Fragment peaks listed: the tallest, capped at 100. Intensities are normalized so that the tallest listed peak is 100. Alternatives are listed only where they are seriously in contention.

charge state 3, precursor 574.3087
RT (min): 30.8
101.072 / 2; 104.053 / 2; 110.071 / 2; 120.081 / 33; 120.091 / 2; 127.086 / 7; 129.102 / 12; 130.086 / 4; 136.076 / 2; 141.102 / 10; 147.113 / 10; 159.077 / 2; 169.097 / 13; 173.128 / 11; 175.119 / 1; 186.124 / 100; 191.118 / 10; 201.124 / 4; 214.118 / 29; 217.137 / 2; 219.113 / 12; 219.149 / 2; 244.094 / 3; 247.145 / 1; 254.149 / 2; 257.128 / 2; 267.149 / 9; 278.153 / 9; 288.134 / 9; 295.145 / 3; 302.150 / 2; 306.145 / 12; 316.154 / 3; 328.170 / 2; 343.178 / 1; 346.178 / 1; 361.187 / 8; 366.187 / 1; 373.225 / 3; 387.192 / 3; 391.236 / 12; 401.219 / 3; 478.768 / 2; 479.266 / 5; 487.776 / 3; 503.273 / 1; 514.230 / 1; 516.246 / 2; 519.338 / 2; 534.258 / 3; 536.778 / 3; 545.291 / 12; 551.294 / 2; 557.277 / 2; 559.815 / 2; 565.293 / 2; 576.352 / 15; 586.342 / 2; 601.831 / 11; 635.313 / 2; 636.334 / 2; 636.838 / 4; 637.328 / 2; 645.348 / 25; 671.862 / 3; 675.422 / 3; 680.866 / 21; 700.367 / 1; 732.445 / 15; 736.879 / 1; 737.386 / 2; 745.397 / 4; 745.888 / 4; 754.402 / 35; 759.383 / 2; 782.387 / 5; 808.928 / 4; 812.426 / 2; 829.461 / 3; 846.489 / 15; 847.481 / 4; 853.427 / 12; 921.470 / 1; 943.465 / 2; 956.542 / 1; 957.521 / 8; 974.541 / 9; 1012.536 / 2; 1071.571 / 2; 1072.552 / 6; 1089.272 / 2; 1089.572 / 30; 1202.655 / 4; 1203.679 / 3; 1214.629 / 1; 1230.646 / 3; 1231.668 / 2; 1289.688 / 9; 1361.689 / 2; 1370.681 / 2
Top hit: NVFASIDQNGVGKLMK - 99%
Mods: none
Intensity explained: 78%
From protein: Pyruvate, phosphate dikinase (Amuc_1974, B2UNS1)
Residues: 838-853
Residues the ladder does not order: N1-V2, G12-K13
Peaks accounted for: 101.072 [Imm-Q], 104.053 [Imm-M], 120.081 [Imm-F], 129.102 [y1-H2O], 130.086 [y1-NH3], 147.113 [y1], 159.077 [int AS], 173.128 [int SI-CO], 186.124 [a2], 191.118 [int FA-CO], 201.124 [int SI], 214.118 [b2], 219.113 [int FA], 219.149 [int VF-CO], 244.094 [int DQ], 247.145 [int VF], 278.153 [y2], 288.134 [int FAS-H2O], 306.145 [int FAS], 343.178 [b3-H2O], 361.187 [b3], 373.225 [y3-H2O], 391.236 [y3], 479.266 [y9-NH3 2+], 487.776 [y9 2+], 503.273 [y14 3+], 536.778 [y10-NH3 2+], 545.291 [y10 2+], 576.352 [y5], 601.831 [y11 2+], 636.838 [y12-NH3 2+], 645.348 [y12 2+], 671.862 [y13-H2O 2+], 675.422 [y6], 680.866 [y13 2+], 732.445 [y7], 745.397 [y14-H2O 2+], 745.888 [y14-NH3 2+], 754.402 [y14 2+], 829.461 [y8-NH3], 846.489 [y8], 957.521 [y9-NH3], 974.541 [y9], 1071.571 [y10-H2O], 1072.552 [y10-NH3], 1089.572 [y10], 1202.655 [y11], 1289.688 [y12]

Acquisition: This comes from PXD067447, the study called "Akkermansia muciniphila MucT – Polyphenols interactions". The sample is from Akkermansia muciniphila ATCC BAA-835. The sample: strain: MucT (ATCC BAA-835); material: cells; medium: basal medium; treatment: vehicle control; time: 12 h. Proteolytic enzyme: trypsin. Instrument = Orbitrap Exploris 480; fragmentation = HCD.